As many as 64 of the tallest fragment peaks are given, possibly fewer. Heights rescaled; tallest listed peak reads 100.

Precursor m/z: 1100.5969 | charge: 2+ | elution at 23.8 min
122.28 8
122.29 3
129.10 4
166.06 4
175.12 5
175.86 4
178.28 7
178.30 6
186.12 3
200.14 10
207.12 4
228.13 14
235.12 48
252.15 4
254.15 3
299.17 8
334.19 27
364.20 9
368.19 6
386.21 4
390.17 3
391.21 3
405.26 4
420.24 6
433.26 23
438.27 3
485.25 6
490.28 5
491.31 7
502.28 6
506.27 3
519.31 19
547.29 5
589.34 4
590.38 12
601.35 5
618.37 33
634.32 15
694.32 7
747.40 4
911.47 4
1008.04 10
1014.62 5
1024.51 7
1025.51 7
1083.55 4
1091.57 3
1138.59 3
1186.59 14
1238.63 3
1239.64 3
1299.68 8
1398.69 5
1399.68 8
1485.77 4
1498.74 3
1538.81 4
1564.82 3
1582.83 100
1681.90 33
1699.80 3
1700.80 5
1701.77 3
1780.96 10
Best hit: GKPHVVPSVLPATFYTPFSR
How sure: 0.90
PTMs: none
Precursor mass error: -2.2 ppm
Matched intensity: 65%
Cleavages seen: 9 of 19
Organism: Mus musculus
Neutral mass: 2199.179 Da
Annotation:
y1: 175.12
b2: 186.12
int(PH-28): 207.12
int(PH): 235.12
int(PHV): 334.19
y3-18: 391.21
b4: 420.24
int(PHVV): 433.26
a5: 491.31
b5-17: 502.28
y4: 506.27
b5: 519.31
a6: 590.38
b6-17: 601.35
b6: 618.37
y18^2: 1008.04
b10: 1014.62
y10: 1186.59
y11: 1299.68
y13: 1485.77
y14-18: 1564.82
y14: 1582.83
y15: 1681.90
y16: 1780.96
Further peaks fit a co-eluting peptide: NLASLSDVC[+57.0215]TINYISGNTQK, 2+, precursor 1099.54. Ions: b2 228.13, b3 299.17, b4 386.21, y5 547.29, y6 634.32, y7 747.40, y9 1024.51, y15 1699.80

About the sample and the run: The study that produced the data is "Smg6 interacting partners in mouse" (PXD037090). The biological source of the sample is Mus musculus. The sample: material: chromatoid body from testis; genotype: control (Smg6 floxed, Ngn3-Cre negative); extract: DDX4 immunoprecipitation (chromatoid body isolation). The protease used was trypsin. Recorded with HCD fragmentation (instrument: LTQ Orbitrap Elite).